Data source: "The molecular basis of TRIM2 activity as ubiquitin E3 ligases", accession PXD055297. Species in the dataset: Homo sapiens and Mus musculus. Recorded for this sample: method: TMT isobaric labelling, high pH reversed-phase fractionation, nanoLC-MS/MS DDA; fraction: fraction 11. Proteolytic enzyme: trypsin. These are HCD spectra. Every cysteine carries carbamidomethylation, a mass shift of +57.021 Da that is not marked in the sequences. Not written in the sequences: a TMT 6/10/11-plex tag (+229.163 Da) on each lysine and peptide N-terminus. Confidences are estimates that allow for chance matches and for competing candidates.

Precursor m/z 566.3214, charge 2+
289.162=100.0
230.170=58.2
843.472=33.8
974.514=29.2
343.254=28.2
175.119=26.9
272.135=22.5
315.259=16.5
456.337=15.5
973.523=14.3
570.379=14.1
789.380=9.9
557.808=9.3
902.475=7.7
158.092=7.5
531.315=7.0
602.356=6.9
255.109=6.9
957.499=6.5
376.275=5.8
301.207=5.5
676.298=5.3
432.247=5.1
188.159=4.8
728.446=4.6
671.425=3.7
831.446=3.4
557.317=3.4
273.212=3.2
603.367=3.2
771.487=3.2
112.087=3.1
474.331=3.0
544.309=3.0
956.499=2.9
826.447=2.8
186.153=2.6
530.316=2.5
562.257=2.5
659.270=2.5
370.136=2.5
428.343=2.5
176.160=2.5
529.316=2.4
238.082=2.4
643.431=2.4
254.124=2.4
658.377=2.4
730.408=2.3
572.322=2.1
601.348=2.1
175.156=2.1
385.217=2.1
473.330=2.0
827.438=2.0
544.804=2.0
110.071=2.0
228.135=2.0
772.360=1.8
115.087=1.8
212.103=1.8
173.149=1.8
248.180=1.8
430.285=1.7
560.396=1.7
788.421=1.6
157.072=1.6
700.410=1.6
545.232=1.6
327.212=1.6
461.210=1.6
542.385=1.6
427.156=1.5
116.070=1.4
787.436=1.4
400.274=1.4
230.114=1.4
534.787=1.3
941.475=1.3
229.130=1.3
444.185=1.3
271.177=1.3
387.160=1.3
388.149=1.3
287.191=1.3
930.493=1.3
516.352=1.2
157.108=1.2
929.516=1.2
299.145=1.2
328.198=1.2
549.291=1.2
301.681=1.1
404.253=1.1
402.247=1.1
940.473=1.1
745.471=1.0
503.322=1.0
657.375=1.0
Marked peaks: 175.12 is y1 +R, 289.16 is y2 +N, 461.21 is y4 +GD, 562.26 is y5 +T, 676.30 is y6 +N, 789.38 is y7 +L, 343.25 is b1 +L, 456.34 is b2 +L, 570.38 is b3 +N, 671.43 is b4 +T, 728.45 is b5 +G, 843.47 is b6 +D, 157.11 is y1-H2O, 158.09 is y1-NH3, 272.14 is y2-NH3, 387.16 is y3-NH3, 444.19 is y4-NH3, 545.23 is y5-NH3, 659.27 is y6-NH3, 772.36 is y7-NH3, 826.45 is b6-NH3, 315.26 is a1, 428.34 is a2, 542.39 is a3, 643.43 is a4, 557.32 is p-H2O++, 557.81 is p-NH3++, 228.14 is int. LN, 112.09 is Imm-R-NH3, 230.17 is whole tag
Peptide call: LLNTGDNR
Confidence: 0.99
Other possibilities: none close
Error: +3.2 ppm; Matched intensity: 65%; Cleavages seen: 7 of 7; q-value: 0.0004; Protein match: Small ribosomal subunit protein mS39 (Ptcd3, Q14C51); Residues the ladder does not order: none
Apparently also in the isolation window: AMVAQGGLR (2+, m/z 566.33): 402.25 is y4, 432.25 is b2, 531.32 is b3, 700.41 is y7, 730.41 is b5, 831.45 is y8